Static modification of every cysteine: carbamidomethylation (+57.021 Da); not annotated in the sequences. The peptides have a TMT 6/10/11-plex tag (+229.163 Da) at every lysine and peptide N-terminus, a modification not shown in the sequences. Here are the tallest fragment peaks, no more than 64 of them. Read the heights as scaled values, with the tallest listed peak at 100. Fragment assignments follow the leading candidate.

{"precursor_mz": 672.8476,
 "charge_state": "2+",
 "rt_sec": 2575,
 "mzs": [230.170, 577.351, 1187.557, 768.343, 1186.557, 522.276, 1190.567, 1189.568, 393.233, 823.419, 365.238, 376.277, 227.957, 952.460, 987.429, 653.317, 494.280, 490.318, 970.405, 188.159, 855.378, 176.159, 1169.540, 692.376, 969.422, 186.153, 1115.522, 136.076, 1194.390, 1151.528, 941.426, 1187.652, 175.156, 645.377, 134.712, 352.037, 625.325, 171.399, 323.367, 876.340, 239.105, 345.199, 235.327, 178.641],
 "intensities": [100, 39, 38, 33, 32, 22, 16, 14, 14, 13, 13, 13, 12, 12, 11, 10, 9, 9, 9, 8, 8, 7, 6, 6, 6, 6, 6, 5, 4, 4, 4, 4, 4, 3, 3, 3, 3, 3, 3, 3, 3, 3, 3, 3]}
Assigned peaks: 376.277 y1; 490.318 y2; 577.351 y3; 692.376 y4; 823.419 y5; 952.460 y6; 393.233 b1; 522.276 b2; 653.317 b3; 768.343 b4; 855.378 b5; 969.422 b6; 365.238 a1; 494.280 a2; 625.325 a3; 941.426 a6; 136.076 Imm-Y; 230.170 intact tag
Top candidate: YEMDSNK
Confidence: high
Close rivals: none found
PTMs: only the fixed ones; Elemental formula: C52[13C]8H95N11[15N]2O19S; Calculated monoisotopic mass: 1343.6797 Da; Error: +0.7 ppm; Explained intensity: 60%; Backbone bonds with an ion: 6 of 6; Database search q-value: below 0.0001; Source protein: Dynein heavy chain, cytoplasmic (Dhc64C, P37276); Organism: Drosophila melanogaster

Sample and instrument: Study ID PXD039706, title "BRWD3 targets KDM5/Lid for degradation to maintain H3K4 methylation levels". organism=Drosophila melanogaster. Conditions of this sample: material: embryos; time: 18-24 h after egg laying; extract: anti-HA immunoprecipitation; mixed conditions: BRWD3-HA IP and Oregon-R control IP, 3 replicates each. Enzyme used for proteolysis: trypsin. Spectra from Orbitrap Fusion, fragmentation method HCD.